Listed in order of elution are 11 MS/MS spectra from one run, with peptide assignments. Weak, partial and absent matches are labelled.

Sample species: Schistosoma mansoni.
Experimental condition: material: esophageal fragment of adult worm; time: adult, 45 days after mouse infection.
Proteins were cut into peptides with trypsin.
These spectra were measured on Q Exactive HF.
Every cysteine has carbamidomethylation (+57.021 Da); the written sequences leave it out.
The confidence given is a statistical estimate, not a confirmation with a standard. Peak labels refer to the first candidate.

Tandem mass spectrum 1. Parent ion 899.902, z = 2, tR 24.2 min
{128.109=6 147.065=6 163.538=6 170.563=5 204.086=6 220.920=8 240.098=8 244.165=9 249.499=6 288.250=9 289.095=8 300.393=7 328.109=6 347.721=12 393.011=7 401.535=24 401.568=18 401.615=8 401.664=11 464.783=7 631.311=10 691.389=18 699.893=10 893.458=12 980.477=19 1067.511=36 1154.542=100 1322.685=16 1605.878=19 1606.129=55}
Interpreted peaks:
y10: 1154.54
y9: 1067.51
y8: 980.48
y5: 691.39
y2: 244.17
internal-AGC: 289.10
b2-18: 240.10
Candidate peptides:
* EQAGCVSSSSDQYRPK, probability 90%
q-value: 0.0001

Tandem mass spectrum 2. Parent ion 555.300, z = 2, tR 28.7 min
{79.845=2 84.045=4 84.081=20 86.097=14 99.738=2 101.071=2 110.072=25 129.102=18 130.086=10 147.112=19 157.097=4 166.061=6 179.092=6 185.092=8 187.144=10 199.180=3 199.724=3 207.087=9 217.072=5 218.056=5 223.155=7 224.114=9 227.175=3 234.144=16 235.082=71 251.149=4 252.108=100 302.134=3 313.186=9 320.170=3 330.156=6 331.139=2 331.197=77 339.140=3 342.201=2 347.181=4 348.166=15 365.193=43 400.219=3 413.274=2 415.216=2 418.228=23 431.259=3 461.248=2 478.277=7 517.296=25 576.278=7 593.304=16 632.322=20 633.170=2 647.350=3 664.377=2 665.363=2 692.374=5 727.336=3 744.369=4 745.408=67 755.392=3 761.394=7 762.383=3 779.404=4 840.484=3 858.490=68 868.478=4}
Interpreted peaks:
b2: 252.11
y3: 331.20
b2-17: 235.08
y8: 858.49
y7: 745.41
b3: 365.19
y5: 517.30
immonium H: 110.07
y4: 418.23
y6: 632.32
immonium K-17: 84.08
y1: 147.11
y1-18: 129.10
b5: 593.30
y2: 234.14
b3-17: 348.17
immonium L/I: 86.10
y1-17: 130.09
y3-18: 313.19
a2: 224.11
internal-SP: 185.09
b5-17: 576.28
internal-HI-28: 223.16
b7-18: 761.39
b4: 478.28
b6: 692.37
internal-HI: 251.15
internal-SP-28: 157.10
b3-18: 347.18
b7: 779.40
y8-18: 840.48
internal-DVS: 302.13
y4-18: 400.22
b7-17: 762.38
internal-II: 227.18
internal-II-28: 199.18
internal-IID: 342.20
b4-17: 461.25
a6: 664.38
internal-IDVS: 415.22
Candidate peptides:
* NHIIDVSPSK, probability 99%
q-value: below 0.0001

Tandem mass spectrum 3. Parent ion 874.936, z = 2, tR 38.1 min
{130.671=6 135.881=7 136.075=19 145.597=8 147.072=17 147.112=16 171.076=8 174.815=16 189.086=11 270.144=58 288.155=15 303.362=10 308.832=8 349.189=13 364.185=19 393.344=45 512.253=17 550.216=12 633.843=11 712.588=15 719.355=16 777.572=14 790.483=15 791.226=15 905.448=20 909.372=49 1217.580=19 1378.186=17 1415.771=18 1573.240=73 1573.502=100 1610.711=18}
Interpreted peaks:
b3-18: 270.14
y9: 905.45
y7: 719.36
y1: 147.11
b3: 288.16
b2: 189.09
b2-18: 171.08
Candidate peptides:
* STVLNQNSSVDAATDVK, probability 90%
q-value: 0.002

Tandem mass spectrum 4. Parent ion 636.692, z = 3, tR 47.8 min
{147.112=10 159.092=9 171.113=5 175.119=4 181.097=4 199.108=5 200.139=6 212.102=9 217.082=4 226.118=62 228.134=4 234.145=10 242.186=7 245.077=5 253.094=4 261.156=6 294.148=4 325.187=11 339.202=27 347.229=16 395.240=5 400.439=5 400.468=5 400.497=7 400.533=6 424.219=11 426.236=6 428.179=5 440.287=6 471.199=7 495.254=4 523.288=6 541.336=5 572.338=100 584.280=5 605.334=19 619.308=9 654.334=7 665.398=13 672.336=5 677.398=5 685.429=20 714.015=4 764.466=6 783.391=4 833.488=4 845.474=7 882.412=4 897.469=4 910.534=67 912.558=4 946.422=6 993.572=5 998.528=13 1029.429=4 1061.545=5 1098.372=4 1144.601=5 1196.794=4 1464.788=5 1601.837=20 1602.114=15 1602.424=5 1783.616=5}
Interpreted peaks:
y5: 572.34
y8: 910.53
internal-PQ: 226.12
internal-PQI: 339.20
y6: 685.43
y3: 347.23
b9: 998.53
b6: 665.40
internal-PTPQ: 424.22
internal-PQV: 325.19
y1: 147.11
y2: 234.15
b2: 242.19
b7: 764.47
b4: 440.29
internal-PTPQV: 523.29
internal-QV-28: 200.14
internal-TPQV: 426.24
y9-64: 993.57
internal-PT-28: 171.11
internal-PQIPQI: 677.40
internal-PT: 199.11
y10: 1144.60
internal-PT-18: 181.10
b8-18: 833.49
internal-QV: 228.13
Candidate peptides:
* KIPTPQVSM(ox)PQIPQISK, probability 99%
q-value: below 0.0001

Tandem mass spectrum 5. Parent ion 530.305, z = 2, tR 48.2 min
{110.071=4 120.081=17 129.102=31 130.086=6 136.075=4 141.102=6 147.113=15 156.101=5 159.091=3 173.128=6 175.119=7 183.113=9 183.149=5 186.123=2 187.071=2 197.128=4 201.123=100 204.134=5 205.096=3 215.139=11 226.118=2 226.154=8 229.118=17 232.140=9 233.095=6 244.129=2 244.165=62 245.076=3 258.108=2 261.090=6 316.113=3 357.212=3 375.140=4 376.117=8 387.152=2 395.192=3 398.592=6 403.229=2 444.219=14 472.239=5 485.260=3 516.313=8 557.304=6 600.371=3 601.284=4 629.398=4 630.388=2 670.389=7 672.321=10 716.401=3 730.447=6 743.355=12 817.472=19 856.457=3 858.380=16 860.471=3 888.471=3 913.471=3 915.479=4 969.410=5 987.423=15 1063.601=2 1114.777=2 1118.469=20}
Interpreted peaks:
y7: 817.47
a2: 215.14
y4: 516.31
y1: 175.12
y6: 730.45
y5: 629.40
y6-17^2: 357.21
y3: 403.23
Candidate peptides:
* EISTLLVER, probability 90%
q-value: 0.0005

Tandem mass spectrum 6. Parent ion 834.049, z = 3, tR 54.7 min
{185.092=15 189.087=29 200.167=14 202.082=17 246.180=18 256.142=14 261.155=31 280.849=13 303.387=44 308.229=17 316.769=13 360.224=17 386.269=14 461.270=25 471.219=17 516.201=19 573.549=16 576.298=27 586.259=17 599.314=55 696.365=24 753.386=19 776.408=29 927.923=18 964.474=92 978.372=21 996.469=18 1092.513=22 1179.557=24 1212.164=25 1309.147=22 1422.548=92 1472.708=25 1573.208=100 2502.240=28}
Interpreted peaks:
y10: 964.47
y3: 261.16
b2: 189.09
y8: 776.41
y6: 576.30
y5: 461.27
y12: 1179.56
y4: 360.22
internal-PPNYN: 586.26
Candidate peptides:
* TSSNPPNYNAFQSQGMSLDTVGGK, probability 90%
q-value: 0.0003

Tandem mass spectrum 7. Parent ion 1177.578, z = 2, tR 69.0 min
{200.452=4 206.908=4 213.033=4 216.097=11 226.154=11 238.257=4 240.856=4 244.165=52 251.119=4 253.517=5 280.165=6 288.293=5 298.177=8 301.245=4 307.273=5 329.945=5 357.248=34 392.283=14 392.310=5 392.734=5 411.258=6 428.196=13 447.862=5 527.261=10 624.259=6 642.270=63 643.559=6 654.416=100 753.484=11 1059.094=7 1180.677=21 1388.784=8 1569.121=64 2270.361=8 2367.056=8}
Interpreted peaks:
y6: 654.42
b6: 642.27
y2: 244.17
y3: 357.25
y11: 1180.68
internal-PMAQ: 428.20
y2-18: 226.15
internal-NT: 216.10
y7: 753.48
internal-PMAQV: 527.26
internal-VPT: 298.18
b6-18: 624.26
internal-VPT-18: 280.17
internal-PTVL: 411.26
Candidate peptides:
* (pyro)-QSVENTSTQTDPMAQVPTVLPK, probability 90%
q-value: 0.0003

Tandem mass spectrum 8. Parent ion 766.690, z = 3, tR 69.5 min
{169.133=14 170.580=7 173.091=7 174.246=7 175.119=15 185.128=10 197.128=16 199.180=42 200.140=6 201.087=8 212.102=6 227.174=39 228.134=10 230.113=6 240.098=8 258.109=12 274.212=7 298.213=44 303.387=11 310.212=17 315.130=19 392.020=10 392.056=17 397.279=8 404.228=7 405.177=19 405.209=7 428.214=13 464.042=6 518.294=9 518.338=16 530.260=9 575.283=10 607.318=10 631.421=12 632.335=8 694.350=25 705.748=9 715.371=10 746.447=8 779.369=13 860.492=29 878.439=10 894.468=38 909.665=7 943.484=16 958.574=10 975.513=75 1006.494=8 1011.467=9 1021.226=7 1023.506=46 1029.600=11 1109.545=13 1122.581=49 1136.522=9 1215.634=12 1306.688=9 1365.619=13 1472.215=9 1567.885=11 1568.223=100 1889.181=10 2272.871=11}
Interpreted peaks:
b3: 315.13
y8-64: 943.48
y1: 175.12
y6: 779.37
y11: 1365.62
b4: 428.21
y6-64: 715.37
y7: 878.44
b5: 575.28
y4: 518.29
y9: 1136.52
y5: 632.34
b2: 201.09
y3: 405.21
a2: 173.09
Candidate peptides:
* AENLFEQTTQEEVM(ox)NLTER, probability 90%
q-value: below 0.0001
Likely interfering peptide: LIALVESLSGQQFK (2+, m/z 766.94): b2 227.17, b3 298.21, y5 607.32, y6 694.35, y8 894.47, y9 1023.51, y10 1122.58

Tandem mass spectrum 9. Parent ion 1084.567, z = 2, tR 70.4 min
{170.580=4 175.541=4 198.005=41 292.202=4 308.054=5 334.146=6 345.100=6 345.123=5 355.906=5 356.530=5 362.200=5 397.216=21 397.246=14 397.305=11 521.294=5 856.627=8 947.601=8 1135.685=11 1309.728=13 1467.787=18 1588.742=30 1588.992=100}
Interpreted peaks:
y15: 1467.79
y13: 1309.73
y5: 521.29
Candidate peptides:
* TSLGPSSASATSSLLSSLSSSIK, probability 60%

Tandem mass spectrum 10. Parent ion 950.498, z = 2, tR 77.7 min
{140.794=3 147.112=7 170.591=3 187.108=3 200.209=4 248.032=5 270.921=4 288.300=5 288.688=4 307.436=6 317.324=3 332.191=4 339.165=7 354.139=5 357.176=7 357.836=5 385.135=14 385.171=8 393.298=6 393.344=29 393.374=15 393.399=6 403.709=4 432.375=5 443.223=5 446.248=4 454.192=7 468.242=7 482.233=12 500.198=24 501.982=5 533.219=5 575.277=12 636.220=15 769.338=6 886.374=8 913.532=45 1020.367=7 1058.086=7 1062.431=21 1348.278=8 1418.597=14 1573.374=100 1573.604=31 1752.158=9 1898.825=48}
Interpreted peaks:
y9: 913.53
b5: 500.20
b4: 385.17
a4: 357.18
y1: 147.11
b8-18: 769.34
Candidate peptides:
* (pyro)-QSSVDSTVSIPLADAVISK, probability 60%

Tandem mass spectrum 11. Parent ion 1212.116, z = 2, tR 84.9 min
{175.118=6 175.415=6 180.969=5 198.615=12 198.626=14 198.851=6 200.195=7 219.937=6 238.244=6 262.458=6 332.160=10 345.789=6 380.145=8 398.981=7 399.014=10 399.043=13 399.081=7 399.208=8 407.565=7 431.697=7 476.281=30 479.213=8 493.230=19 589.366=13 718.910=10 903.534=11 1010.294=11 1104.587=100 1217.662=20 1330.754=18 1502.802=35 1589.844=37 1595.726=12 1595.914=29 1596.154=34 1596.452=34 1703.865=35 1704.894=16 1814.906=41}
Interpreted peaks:
y10: 1104.59
y17-17: 1814.91
y15: 1589.84
y14: 1502.80
y16: 1703.87
y4: 476.28
y11: 1217.66
internal-SYEL: 493.23
y12: 1330.75
y5: 589.37
b3-18: 332.16
b4: 479.21
internal-SYE: 380.15
y1: 175.12
Candidate peptides:
* VSYELQNSGDLISDIAEISTIR, probability 90%
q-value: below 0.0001